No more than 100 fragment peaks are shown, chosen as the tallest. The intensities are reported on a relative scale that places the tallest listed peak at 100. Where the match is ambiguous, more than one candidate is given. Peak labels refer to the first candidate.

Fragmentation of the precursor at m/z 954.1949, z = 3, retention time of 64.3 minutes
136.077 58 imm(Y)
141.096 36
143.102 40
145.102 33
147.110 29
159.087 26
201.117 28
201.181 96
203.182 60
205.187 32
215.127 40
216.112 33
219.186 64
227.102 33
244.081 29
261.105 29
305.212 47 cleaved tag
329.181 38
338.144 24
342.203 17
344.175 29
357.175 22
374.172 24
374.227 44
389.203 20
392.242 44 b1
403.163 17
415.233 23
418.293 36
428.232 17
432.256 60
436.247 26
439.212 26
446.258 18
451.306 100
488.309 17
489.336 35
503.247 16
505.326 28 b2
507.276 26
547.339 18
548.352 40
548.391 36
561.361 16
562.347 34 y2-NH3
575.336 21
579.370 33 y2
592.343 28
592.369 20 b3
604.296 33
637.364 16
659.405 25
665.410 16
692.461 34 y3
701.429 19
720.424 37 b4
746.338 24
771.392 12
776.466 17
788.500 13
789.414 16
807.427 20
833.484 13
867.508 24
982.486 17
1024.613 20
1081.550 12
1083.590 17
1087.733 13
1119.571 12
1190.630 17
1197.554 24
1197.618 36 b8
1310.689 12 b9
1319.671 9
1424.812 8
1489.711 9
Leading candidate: [iTRAQ8plex]-SLSQSFENLLDEPAYGLIQK[iTRAQ8plex]
Confidence: highly likely
PTMs: an iTRAQ 8-plex tag on the N-terminus and an iTRAQ 8-plex tag on K20
Chemical formula: C115[13C]14H206N30[15N]2O40
Error: +5.2 ppm
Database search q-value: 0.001
Source protein: TBC1 domain family member 15 (Tbc1d15, A6IGK4)
Position in protein: 201-220
Taxon: Rattus norvegicus
Measured neutral mass: 2859.563 Da
Order taken from the database: S5-N8, L10-L17, Q19-K20

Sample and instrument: This one is from Rattus norvegicus. Protein digestion was performed with trypsin. Acquired on TripleTOF 5600.